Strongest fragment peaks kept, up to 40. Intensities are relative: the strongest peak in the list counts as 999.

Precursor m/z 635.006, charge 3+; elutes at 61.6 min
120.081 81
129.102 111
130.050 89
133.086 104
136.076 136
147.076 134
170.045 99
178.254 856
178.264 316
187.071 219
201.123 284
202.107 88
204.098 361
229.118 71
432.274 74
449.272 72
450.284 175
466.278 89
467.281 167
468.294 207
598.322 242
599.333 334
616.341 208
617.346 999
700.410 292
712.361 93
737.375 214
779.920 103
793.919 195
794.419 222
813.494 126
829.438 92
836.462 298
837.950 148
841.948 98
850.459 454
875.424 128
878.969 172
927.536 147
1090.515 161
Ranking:
- DIERPTYTNLNRLIGQ [confident]
PTMs: none | Elemental formula: C82H135N25O27 | Theoretical neutral mass: 1901.9959 Da | Matched intensity: 45% | Observed mass: 1901.996 Da | Stretches of unproven order: D1-I2, E3-T6, N11-R12
Assignments:
- 850.46: b14++
- 204.10: y2
- 700.41: y6
- 201.12: a2
- 794.42: b13++ isotope
- 187.07: y2-NH3
- 737.38: b12++
- 793.92: b13++
- 878.97: b15++
- 1090.52: b9
- 837.95: y14++
- 927.54: y8
- 136.08: imm(Y)
- 147.08: y1
- 875.42: b7
- 813.49: y7
- 841.95: b14-NH3++
- 712.36: b6
- 829.44: y14-NH3++
- 130.05: y1-NH3
- 229.12: b2

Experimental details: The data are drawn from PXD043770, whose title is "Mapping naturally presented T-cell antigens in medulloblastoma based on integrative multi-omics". Species: Homo sapiens. Recorded for this sample: material: brain tumor tissue; clinical group: medulloblastoma; extract: HLA class II immunoprecipitation (Tü39 and L243). The peptides were not produced by a protease digestion step. For these measurements the instrument was Orbitrap Fusion Lumos and fragmentation was done by HCD.